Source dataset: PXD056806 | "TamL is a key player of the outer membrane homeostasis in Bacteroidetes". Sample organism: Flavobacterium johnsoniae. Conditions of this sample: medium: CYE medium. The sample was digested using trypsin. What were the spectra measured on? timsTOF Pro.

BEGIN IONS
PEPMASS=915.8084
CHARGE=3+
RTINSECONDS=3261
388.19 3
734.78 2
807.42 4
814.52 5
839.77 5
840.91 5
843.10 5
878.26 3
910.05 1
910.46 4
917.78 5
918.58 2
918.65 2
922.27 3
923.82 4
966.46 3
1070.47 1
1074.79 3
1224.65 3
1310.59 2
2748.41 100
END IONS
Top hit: LDVTDKDNKVTEYSADHIIIATGAR
P(correct): 60%
Matched peaks: 814.52: y8, 839.77: y23+++, 966.46: b17++, 1224.65: y12